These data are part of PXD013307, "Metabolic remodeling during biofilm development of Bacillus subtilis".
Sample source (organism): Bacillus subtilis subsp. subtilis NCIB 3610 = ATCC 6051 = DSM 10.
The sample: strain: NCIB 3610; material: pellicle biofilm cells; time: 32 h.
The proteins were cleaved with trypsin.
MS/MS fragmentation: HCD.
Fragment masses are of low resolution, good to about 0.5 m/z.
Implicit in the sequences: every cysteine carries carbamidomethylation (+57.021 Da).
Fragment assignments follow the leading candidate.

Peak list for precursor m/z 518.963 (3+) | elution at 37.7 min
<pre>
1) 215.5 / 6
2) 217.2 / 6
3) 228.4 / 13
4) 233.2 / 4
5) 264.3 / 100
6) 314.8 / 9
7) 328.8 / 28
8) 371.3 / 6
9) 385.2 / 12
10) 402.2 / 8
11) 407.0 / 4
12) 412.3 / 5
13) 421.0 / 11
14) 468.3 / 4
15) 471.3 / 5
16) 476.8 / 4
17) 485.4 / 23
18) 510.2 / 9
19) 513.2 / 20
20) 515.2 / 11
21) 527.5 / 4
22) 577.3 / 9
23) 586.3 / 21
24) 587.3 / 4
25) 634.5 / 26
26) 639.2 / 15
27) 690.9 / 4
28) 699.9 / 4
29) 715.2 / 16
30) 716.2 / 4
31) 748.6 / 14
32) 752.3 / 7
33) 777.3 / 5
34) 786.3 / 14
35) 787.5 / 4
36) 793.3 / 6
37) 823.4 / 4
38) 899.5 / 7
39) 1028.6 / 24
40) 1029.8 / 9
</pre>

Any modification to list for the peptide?
None.

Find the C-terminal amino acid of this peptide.
Arginine, R.

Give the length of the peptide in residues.
Residue count: 13.

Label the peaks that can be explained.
{"402.2": "y(3) +NLR", "515.2": "y(4) +L", "586.3": "y(5) +A", "715.2": "y(6) +E", "786.3": "y(7) +A", "899.5": "y(8) +L", "1028.6": "y(9) +E", "699.9": "y(12)++ +RVD", "412.3": "b(3) +RRV", "264.3": "b(4)++ +D", "328.8": "b(5)++ +E", "421.0": "b(7)++ +LA", "485.4": "b(8)++ +E", "577.3": "b(10)++ +AL", "634.5": "b(11)++ +N", "510.2": "b(4)-NH3", "639.2": "b(5)-NH3", "752.3": "b(6)-NH3", "823.4": "b(7)-NH3", "513.2": "prec-H2O+++", "587.3": "y(5) M+1", "716.2": "y(6) M+1", "787.5": "y(7) M+1", "1029.8": "y(9) M+1"}

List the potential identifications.
RRVDELAEALNLR (0.99)

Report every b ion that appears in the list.
b3, b4, b5, b7, b8, b10 and b11.

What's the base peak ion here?
m/z 264.3 is labelled b(4)++, which refers to the first 4 residues (RRVD), charge 2+.